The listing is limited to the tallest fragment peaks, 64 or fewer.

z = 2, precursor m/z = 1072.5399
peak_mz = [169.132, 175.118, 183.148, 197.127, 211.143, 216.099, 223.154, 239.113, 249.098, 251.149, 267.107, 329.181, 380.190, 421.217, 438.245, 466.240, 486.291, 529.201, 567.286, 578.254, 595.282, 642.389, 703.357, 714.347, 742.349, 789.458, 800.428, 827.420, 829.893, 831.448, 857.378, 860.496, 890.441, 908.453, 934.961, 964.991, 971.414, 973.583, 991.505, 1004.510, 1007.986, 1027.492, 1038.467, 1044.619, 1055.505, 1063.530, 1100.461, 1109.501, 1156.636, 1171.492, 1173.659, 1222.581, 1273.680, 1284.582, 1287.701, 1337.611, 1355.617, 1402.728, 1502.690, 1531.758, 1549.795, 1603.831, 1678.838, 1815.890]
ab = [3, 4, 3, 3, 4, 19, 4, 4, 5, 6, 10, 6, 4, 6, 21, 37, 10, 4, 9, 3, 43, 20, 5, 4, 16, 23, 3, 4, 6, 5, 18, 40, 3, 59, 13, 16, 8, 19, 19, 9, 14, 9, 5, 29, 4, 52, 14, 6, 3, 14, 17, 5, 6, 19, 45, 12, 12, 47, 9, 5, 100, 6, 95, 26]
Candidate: TNLHEFDNEALAFRPILGS (high)
Modifications: none
Formula: C96H146N26O30
Explained intensity: 90%
Backbone bonds with an ion: 15 of 18
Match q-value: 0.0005
Protein match: SUPPRESSOR-OF-WHITE-APRICOT/SURP RNA-binding domain containing protein 1 (SWAP1, O49570)
Residues: 342-360
Species: Arabidopsis thaliana
Measured neutral mass: 2143.065 Da
Stretches of unproven order: T1-N2, P15-I16, G18-S19
Annotation: int. PI-CO (183.148), int. PI (211.143), b2 (216.099), int. LH-CO (223.154), int. HE-CO (239.113), int. HE-H2O (249.098), int. LH (251.149), int. HE (267.107), b3 (329.181), int. LHE (380.190), a4 (438.245), b4 (466.240), y5 (486.291), int. HEFD (529.201), a5 (567.286), b5-NH3 (578.254), b5 (595.282), y6 (642.389), b6 (742.349), y7 (789.458), b14(2+) (829.893), b7 (857.378), y8 (860.496), y16(2+) (908.453), b16(2+) (934.961), y17(2+) (964.991), b8 (971.414), y9 (973.583), b17(2+) (991.505), y10 (1044.619), precursor-H2O(2+) (1063.530), b9 (1100.461), y11-NH3 (1156.636), b10 (1171.492), y11 (1173.659), b11 (1284.582), y12 (1287.701), b12-H2O (1337.611), b12 (1355.617), y13 (1402.728), b13 (1502.690), y14 (1549.795), y15 (1678.838), y16 (1815.890)

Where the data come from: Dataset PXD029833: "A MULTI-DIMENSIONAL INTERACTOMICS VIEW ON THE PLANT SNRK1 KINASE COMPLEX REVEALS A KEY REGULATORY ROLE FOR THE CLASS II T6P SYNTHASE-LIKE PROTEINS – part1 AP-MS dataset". The material is from Arabidopsis thaliana. Proteins were subjected to digestion with trypsin.